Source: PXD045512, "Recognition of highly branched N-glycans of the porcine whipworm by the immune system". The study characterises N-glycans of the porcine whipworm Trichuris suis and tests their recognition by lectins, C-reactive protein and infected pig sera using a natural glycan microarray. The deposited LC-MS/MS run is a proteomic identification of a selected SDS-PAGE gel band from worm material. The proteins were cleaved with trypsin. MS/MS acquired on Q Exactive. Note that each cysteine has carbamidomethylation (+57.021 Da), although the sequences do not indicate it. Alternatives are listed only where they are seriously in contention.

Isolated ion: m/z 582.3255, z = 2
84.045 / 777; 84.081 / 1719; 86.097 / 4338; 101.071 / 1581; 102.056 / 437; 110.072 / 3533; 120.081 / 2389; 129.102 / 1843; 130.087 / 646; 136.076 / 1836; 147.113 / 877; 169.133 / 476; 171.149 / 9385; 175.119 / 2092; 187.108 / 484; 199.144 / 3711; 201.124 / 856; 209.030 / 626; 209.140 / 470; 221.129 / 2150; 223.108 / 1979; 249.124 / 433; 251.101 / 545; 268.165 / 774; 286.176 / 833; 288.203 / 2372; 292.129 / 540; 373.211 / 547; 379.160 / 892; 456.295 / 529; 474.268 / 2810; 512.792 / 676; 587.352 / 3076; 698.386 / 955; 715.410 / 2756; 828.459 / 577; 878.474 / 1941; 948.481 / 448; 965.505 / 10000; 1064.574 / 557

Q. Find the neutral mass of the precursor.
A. 1162.636 Da, where the mass equals 2 times (m/z − 1.00728).

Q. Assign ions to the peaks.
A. 175.119 y1 +R; 288.203 y2 +L; 474.268 y4 +GE; 587.352 y5 +L; 715.410 y6 +Q; 878.474 y7 +Y; 965.505 y8 +S; 1064.574 y9 +V; 199.144 b2 +VV; 286.176 b3 +S; 698.386 y6-NH3; 948.481 y8-NH3; 268.165 b3-H2O; 171.149 a2; 187.108 int. VS; 223.108 int. SY-CO; 251.101 int. SY; 292.129 int. YQ; 379.160 int. SYQ; 84.045 imm. E-H2O; 86.097 imm. L/I; 101.071 imm. Q; 102.056 imm. E; 136.076 imm. Y

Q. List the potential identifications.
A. VVSYQLGELR (prob. 99%)

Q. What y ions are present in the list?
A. y1, y2, y4, y5, y6, y7, y8 and y9.

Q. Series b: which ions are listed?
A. b2 and b3.

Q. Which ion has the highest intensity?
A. m/z 965.505 is identified as y8, representing the last 8 residues (SYQLGELR), charge 1+.

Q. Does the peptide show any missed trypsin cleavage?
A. Zero.